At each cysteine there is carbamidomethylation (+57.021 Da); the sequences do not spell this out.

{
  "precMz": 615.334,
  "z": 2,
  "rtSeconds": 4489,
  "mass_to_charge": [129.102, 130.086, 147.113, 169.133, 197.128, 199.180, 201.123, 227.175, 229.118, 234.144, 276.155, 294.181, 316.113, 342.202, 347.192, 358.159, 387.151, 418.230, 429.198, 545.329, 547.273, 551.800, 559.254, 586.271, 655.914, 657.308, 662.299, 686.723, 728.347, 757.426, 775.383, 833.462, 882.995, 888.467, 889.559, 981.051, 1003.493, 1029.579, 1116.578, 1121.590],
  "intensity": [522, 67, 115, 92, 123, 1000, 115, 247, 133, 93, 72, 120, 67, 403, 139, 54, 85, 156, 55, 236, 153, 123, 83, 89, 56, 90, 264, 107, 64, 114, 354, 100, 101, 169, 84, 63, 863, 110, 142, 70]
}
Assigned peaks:
147.113 → y1 +K
276.155 → y2 +E
347.192 → y3 +A
418.230 → y4 +A
547.273 → y5 +E
662.299 → y6 +D
775.383 → y7 +I
888.467 → y8 +I
1003.493 → y9 +D
1116.578 → y10 +I
227.175 → b2 +II
342.202 → b3 +D
129.102 → y1-H2O
130.086 → y1-NH3
199.180 → a2
201.123 → internal-ID-CO
229.118 → internal-ID
316.113 → internal-DEA
358.159 → internal-IDE
387.151 → internal-DEAA
429.198 → internal-IDEA
Assignment: IIDIIDEAAEK, firm, 99%
PTMs: none; Elemental formula: C54H92N12O20; Calculated monoisotopic mass: 1228.6551 Da; From protein: Zinc finger CCHC domain-containing protein 8 homolog (LOC113491755, A0A7E5V8V2); Position in protein: 580-590; Precursor neutral mass: 1228.653 Da; Order taken from the database: none

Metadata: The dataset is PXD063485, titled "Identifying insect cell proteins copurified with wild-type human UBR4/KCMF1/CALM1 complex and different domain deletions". The analysed material came from Trichoplusia ni. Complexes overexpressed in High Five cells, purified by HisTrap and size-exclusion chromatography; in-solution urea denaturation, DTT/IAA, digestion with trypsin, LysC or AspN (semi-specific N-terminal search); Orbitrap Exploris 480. Recorded for this sample: strain: High Five cells; material: purified recombinant human UBR4/KCMF1/CALM1 complex with copurified insect proteins; extract: HisTrap affinity and size-exclusion purification. Digestion of the proteins employed trypsin. The instrument in this experiment was Orbitrap Exploris 480; ions were fragmented by HCD.